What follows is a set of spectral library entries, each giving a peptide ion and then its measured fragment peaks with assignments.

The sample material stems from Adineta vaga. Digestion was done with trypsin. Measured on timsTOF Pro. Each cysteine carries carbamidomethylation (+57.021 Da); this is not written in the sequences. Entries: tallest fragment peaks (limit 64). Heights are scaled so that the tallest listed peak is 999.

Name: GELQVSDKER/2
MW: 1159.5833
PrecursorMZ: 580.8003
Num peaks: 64
242.149 54 int. LQ
282.145 18 b3-H2O+
297.156 18
300.157 108 b3+
317.183 50
324.168 32
330.142 18
353.185 18
359.686 22
398.203 28
400.221 23 a4+
410.204 19 b4-H2O+
415.230 42 y3-NH3+
422.219 97 y7-H2O++
422.715 131 y7-NH3++
428.215 111 b4+
431.225 101 y7++
432.259 221 y3+
439.230 40
444.741 22
470.249 44
470.751 51
484.734 19 b9-H2O++
487.768 175 y8++
499.288 31 a5+
501.761 34
510.269 108
527.284 37 b5+
530.265 59 y4-NH3+
530.773 43
543.286 36 y9-H2O++
547.286 96 y4+
552.288 48 y9++
559.283 38
563.284 35
571.794 71 precursor-H2O++
572.290 108 precursor-NH3++
616.306 18 y5-H2O+
617.292 59 y5-NH3+
634.317 899 y5+
647.328 108
687.326 19
701.337 21
715.371 35 y6-H2O+
716.365 69 y6-NH3+
717.359 20
718.363 191
730.347 24
733.385 999 y6+
743.369 33
826.408 18
831.444 46
843.432 55 y7-H2O+
844.415 212 y7-NH3+
845.372 25
861.443 512 y7+
872.412 34
888.465 38
939.487 27
940.509 18
957.495 23 y8-NH3+
974.530 161 y8+
976.418 25
986.484 25 b9+
How sure: 0.90

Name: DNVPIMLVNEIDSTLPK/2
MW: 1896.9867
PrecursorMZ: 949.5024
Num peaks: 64
230.076 253 b2+
231.083 50
244.165 120 y2+
323.190 44
329.146 210 b3+
358.254 55
369.217 61
427.273 45
455.271 206 int. PIML
458.303 46 y4+
546.331 46
554.333 88
567.359 43
573.273 49
595.842 44
603.276 46
623.339 48
627.281 59
638.851 49
645.402 52
651.356 59
653.298 52 b6-NH3+
655.313 65
660.359 142 y6+
668.375 79
669.369 49
670.330 204 b6+
670.383 55
675.361 73
682.379 83
684.329 55
724.347 45
767.382 44
773.445 122 y7+
776.431 62 y14-H2O++
783.409 188 b7+
784.396 55
785.435 999 y14++
785.961 49
795.407 62
797.419 54
799.509 44
828.951 43
834.970 79 y15++
835.460 119
854.473 56
882.499 48
902.481 166 y8+
918.532 50
929.977 43
952.024 44
978.451 59
1016.506 47
1016.532 327 y9+
1114.287 51
1115.603 324 y10+
1116.587 190
1126.568 45
1177.086 43
1228.673 175 y11+
1268.146 46
1359.707 58 y12+
1360.734 49
1570.869 76
How sure: 0.99

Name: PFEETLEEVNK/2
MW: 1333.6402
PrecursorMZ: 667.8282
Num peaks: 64
226.116 131
245.130 277 b2+
249.124 97
250.934 137
329.146 114
360.225 102 y3+
362.203 99
374.170 630 b3+
398.741 118
473.220 107
484.244 113
489.270 154 y4+
500.224 140
500.747 110
501.226 154
503.215 607 b4+
507.207 96 int. FEET
560.951 119
568.263 93
569.970 114
570.294 195
579.741 105
586.253 326 b5-H2O+
597.253 128
600.128 100
600.304 154 y5-H2O+
601.286 148 y5-NH3+
604.260 462 b5+
618.308 329 y5+
619.284 95
630.702 97
647.729 195
658.824 153 precursor-H2O++
658.844 197
659.322 304 precursor-NH3++
660.768 139
662.351 115
663.962 115
678.293 126
689.354 164 a6+
699.327 197 b6-H2O+
715.904 108
717.343 401 b6+
731.313 231
731.395 410 y6+
798.445 297
830.380 203
832.442 999 y7+
833.435 98
846.389 388 b7+
849.424 148
878.380 193
881.443 106
885.484 192
904.394 163
957.430 123 b8-H2O+
961.486 878 y8+
962.506 107
975.437 206 b8+
1073.525 102
1074.492 238 b9+
1090.527 924 y9+
1091.557 168
1237.595 576 y10+
How sure: 0.99